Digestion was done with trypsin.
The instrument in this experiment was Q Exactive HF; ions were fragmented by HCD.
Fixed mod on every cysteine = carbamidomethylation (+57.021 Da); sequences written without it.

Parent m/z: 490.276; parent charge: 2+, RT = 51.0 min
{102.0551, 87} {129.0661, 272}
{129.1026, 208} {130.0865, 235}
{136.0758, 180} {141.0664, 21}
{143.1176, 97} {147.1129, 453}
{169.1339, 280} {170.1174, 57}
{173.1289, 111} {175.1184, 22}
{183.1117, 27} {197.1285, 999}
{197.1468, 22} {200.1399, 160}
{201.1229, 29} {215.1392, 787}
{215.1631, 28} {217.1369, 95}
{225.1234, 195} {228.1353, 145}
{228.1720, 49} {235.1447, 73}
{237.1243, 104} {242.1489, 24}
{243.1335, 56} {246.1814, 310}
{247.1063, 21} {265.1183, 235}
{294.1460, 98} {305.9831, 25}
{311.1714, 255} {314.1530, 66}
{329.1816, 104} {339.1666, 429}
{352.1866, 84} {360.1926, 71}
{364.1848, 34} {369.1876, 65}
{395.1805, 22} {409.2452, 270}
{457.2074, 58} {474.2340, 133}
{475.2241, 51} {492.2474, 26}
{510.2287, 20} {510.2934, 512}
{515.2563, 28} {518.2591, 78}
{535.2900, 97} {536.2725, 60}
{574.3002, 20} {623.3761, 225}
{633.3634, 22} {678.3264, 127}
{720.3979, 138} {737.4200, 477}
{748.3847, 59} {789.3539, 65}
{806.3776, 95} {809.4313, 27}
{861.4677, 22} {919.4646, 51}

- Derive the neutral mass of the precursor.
  Computed: 978.537 Da. Method: (m/z − 1.00728) × 2.

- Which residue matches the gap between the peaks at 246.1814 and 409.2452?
  The separation is 163.0638, consistent with tyrosine (Y) at residue mass 163.0633.

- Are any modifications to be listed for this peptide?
  No, none.

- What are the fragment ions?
  147.1129 -> y_1 | 246.1814 -> y_2 | 409.2452 -> y_3 | 510.2934 -> y_4 | 623.3761 -> y_5 | 737.4200 -> y_6 | 243.1335 -> b_2 | 129.1026 -> y_1-18 | 130.0865 -> y_1-17 | 228.1720 -> y_2-18 | 720.3979 -> y_6-17 | 225.1234 -> b_2-18 | 339.1666 -> b_3-18 | 102.0551 -> a_1 | 215.1392 -> a_2 | 329.1816 -> a_3 | 200.1399 -> internal IN-28 | 228.1353 -> internal IN | 237.1243 -> internal TY-28 | 247.1063 -> internal TY-18 | 265.1183 -> internal TY | 364.1848 -> internal TYV | 492.2474 -> internal NLTY | 136.0758 -> imm(Y)

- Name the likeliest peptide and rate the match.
  EINLTYVK
Estimated probability: 0.99